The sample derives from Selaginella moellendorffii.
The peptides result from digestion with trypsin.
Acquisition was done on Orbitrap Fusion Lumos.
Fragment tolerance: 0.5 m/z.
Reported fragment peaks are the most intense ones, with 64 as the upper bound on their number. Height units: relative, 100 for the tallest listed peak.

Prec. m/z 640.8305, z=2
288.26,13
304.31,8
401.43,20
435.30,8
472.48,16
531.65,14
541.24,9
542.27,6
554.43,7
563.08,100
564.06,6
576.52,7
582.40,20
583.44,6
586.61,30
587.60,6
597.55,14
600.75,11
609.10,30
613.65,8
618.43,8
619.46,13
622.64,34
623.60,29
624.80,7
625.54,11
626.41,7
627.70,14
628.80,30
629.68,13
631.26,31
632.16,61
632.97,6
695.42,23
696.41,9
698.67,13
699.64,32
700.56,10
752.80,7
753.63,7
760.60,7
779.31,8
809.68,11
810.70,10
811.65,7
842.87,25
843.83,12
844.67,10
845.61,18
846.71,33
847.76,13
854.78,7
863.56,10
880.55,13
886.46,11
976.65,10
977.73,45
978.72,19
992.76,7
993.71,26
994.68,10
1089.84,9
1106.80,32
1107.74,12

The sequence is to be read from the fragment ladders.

The precursor appears at m/z 640.8305 with charge 2+; its neutral mass is 1279.646 Da.

y series, C-terminal end first, starting from the mass of water plus a proton (19.018):
y2 288.26: +269.24 = a mass that would fit L/I + R
y3 401.43: +113.17 = L/I
y4 472.48: +71.05 = A
y5 586.61: +114.13 = N
y6 699.64: +113.03 = L/I
y7 846.71: +147.07 = perhaps F, or M(+15.99)
y8 977.73: +131.02 = M
The gap from the last y ion to the whole peptide (MH+) is 302.92, which corresponds to a mass that would fit F + R, or M(+15.99) + R

b ions read from the N-terminal end; the starting point is a proton (1.007):
b 304.31: +303.30 = a mass that would fit F + R, or M(+15.99) + R
b 435.30: +130.99 = M
b 582.40: +147.10 = perhaps F, or M(+15.99)
b 695.42: +113.02 = L/I
b 880.55: +185.13 = a mass that would fit A + N, or G + K/Q
b 993.71: +113.16 = L/I
b 1106.80: +113.09 = L/I
Delta (MH+ - H2O - last b): 155.84 = R

These singly charged ions give only part of the sequence: [303.30]M[147.10]LNALLR. L is written for L/I.

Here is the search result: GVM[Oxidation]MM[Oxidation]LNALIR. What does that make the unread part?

The gap of 303.30 is GVM[Oxidation], calculated 303.125.
The gap of 147.10 is M[Oxidation], calculated 147.035.
Calculated mass 1279.645 Da; observed 1279.646 Da.

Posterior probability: 90%
Not ruled out: GVMM[Oxidation]M[Oxidation]LNALIR (5%)
Peak assignments for the first candidate: 288.26: y2, 304.31: b3, 401.43: y3, 435.30: b4, 472.48: y4, 554.43: a5, 563.08: y9^2, 582.40: b5, 583.44: b5 13C, 586.61: y5, 587.60: y5 13C, 632.16: parent-18^2, 695.42: b6, 696.41: b6 13C, 699.64: y6, 700.56: y6 13C, 846.71: y7, 847.76: y7 13C, 863.56: b8-17, 880.55: b8, 976.65: b9-17, 977.73: y8, 978.72: y8 13C, 993.71: b9, 994.68: b9 13C, 1106.80: b10